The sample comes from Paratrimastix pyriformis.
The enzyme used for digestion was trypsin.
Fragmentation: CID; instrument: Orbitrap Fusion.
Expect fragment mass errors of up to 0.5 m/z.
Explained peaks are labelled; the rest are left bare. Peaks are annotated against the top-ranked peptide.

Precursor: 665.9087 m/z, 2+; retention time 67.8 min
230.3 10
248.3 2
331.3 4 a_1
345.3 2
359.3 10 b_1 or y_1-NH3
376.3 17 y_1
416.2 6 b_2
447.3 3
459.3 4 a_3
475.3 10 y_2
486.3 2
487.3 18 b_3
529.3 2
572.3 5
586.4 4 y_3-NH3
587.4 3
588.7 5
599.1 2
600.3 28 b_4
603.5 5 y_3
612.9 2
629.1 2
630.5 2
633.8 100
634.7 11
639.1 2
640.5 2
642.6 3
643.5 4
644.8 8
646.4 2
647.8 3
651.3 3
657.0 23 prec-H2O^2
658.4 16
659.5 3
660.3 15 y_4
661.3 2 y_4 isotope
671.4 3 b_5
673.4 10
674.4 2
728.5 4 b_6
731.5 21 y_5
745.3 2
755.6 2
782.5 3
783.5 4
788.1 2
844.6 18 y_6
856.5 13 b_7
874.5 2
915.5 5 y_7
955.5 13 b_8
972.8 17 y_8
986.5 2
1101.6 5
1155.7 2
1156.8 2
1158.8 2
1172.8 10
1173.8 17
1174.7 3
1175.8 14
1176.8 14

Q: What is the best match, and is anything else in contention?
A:
  [TMT6plex]-EGALAGQVK[TMT6plex], probability 0.99

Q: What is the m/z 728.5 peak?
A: What appears at m/z 728.5 is b_6, namely the first 6 residues (EGALAG), charge 1+.

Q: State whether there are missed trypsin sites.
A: No.

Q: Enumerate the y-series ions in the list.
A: y1, y2, y3, y4, y5, y6, y7 and y8.